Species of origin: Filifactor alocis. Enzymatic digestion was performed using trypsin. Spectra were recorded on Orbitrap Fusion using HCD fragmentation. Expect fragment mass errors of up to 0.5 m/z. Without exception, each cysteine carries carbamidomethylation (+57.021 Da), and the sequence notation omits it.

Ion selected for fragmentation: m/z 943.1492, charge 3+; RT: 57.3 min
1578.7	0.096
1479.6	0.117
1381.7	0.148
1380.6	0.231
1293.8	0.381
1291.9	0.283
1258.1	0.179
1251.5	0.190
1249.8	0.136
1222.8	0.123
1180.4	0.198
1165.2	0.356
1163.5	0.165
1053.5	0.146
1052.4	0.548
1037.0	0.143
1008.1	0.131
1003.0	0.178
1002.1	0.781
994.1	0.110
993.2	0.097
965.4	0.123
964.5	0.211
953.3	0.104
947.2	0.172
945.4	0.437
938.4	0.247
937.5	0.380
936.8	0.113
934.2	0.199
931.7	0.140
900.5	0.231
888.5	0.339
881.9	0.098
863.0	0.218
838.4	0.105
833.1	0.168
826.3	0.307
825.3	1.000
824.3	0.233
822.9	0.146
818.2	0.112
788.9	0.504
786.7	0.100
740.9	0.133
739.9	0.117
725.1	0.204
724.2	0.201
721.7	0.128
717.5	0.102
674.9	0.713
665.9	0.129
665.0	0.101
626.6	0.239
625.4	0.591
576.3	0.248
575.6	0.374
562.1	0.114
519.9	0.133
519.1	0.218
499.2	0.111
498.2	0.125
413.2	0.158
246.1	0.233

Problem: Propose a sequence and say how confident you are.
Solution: {"KIAADGEGASHLVVVEAQNLPTEHDAR": "confident, 99%"}

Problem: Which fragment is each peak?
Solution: 246.1: y2; 413.2: y7^2; 498.2: y4; 519.1: b11^2; 575.6: b12^2; 625.4: b13^2; 665.9: b14-H2O^2; 674.9: b14^2; 724.2: b15^2 or b8-H2O; 788.9: b16^2; 824.3: b17^2; 825.3: y7; 826.3: y7 iso1; 863.0: y25^3; 888.5: b18^2; 900.5: b10 or y26^3; 938.4: y8; 945.4: b19^2; 964.5: y17^2; 993.2: b20-H2O^2; 1002.1: b20^2; 1008.1: y18^2; 1052.4: y9; 1053.5: y9 iso1; 1163.5: y10-NH3; 1165.2: y22^2; 1180.4: y10; 1222.8: y23^2; 1251.5: y11; 1258.1: y24^2; 1291.9: b25^2; 1293.8: y25^2; 1380.6: y12; 1381.7: y12 iso1; 1479.6: y13; 1578.7: y14

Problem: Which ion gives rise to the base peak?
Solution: Ion: y7. m/z: 825.3. Corresponds to the last 7 residues (PTEHDAR), charge 1+.